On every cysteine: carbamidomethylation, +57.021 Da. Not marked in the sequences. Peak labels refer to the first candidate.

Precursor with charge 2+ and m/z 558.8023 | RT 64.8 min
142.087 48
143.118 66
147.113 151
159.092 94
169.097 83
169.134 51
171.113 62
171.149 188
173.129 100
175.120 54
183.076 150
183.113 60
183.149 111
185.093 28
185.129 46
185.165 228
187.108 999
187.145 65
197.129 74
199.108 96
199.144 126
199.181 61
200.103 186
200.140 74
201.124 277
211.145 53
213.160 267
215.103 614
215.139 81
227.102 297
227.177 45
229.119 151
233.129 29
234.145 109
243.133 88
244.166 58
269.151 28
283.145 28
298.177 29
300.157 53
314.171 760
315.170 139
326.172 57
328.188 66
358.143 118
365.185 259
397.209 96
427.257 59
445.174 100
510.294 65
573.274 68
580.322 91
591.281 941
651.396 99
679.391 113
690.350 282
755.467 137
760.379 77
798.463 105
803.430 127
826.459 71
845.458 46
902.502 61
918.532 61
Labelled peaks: y1 at 147.113 | int. VP-CO at 169.134 | int. VV-CO at 171.149 | int. VL-CO at 185.165 | a2 at 187.108 | int. VP at 197.129 | int. PE-CO at 199.108 | int. VV at 199.144 | int. VL at 213.160 | b2 at 215.103 | int. PE at 227.102 | y2 at 234.145 | b3 at 314.171 | int. VPE at 326.172 | int. PEM at 358.143 | y3 at 365.185 | b4 at 427.257 | int. PEMS at 445.174 | y5-H2O at 573.274 | y5 at 591.281 | y6 at 690.350 | y7 at 803.430 | y8 at 902.502
Possible identities: {"DVVLVPEMSK": "99%"}
Modified residues: none; Elemental formula: C49H85N11O16S; Precursor mass error: +0.4 ppm; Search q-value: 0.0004; From protein: Bifunctional epoxide hydrolase 2 (EPHX2, F7C407); Location: 496-505; Protein's organism: Equus caballus; Observed mass: 1115.590 Da; Stretches of unproven order: D1-V2, P6-E7

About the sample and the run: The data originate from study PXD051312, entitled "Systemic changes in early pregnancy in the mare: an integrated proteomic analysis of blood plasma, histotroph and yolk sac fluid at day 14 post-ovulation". The sample is from Equus caballus. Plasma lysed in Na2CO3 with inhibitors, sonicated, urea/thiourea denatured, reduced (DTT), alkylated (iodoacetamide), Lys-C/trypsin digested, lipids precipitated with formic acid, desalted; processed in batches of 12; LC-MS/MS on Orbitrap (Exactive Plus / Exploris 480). The enzyme used for digestion was trypsin. Fragmentation mode: HCD.